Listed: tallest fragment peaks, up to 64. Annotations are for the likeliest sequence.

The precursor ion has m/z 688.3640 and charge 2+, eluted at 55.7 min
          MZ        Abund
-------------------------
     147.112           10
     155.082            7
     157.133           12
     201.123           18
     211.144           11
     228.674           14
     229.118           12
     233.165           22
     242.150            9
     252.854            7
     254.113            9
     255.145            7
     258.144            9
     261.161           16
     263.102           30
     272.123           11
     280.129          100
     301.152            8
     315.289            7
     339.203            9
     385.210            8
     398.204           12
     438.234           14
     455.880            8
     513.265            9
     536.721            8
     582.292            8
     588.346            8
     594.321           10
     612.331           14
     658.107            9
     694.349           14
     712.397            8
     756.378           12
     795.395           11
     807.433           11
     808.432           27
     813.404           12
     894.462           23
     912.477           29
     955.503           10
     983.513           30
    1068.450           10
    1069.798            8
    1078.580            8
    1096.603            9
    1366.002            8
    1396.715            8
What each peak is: 280.129 -> y2 +FN | 272.123 -> b3 +EAA | 385.210 -> b4 +I | 513.265 -> b5 +Q | 612.331 -> b6 +V | 813.404 -> b8 +SN | 912.477 -> b9 +V | 983.513 -> b10 +A | 1096.603 -> b11 +I | 263.102 -> y2-NH3 | 254.113 -> b3-H2O | 594.321 -> b6-H2O | 795.395 -> b8-H2O | 894.462 -> b9-H2O | 1078.580 -> b11-H2O | 233.165 -> IF-CO internal | 242.150 -> IQ internal | 261.161 -> IF internal | 301.152 -> VSN internal
Peptide call: EAAIQVSNVAIFN, probability 0.50; or EAAIQVSNVALFN, probability 0.50
Mass alone cannot separate the I and L versions.
Measured neutral mass: 1374.713 Da

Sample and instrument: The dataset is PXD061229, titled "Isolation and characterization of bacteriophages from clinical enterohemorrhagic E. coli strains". Recorded for this sample: organism: Escherichia phage; strain: phi330; material: CsCl-purified phage particles; shiga toxin gene: stx2a present. Digested with trypsin. Mass spectrometer Orbitrap Fusion Lumos, fragmentation HCD.